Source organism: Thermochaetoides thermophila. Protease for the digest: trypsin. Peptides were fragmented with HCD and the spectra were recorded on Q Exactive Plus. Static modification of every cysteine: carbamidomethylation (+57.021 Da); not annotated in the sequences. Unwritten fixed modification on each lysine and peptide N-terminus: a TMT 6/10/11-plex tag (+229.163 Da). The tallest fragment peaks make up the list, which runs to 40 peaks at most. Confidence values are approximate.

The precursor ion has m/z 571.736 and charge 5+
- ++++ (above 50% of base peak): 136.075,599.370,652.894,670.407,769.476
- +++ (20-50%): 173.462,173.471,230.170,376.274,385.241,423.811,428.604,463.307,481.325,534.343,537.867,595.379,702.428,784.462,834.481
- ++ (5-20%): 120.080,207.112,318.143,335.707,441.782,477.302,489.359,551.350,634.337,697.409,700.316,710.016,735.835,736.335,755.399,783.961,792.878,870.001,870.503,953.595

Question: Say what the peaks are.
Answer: 376.274 (y_1+), 489.359 (y_2+), 423.811 (y_3++), 481.325 (y_4++), 537.867 (y_5++), 595.379 (y_6++), 652.894 (y_7++), 702.428 (y_8++), 783.961 (y_9++), 834.481 (y_10++), 870.001 (y_11++), 599.370 (b_4+), 670.407 (b_5+), 769.476 (b_6+), 953.595 (b_8+), 136.075 (immonium Y), 230.170 (whole tag), 784.462 (y_9++ iso1), 870.503 (y_11++ iso1)

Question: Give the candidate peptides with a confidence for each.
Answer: ALANAVLAYATYVDDLDKLK
Match confidence: secure

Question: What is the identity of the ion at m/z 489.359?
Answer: For m/z 489.359, the assignment is y_2+: the last 2 residues (LK), charge 1+.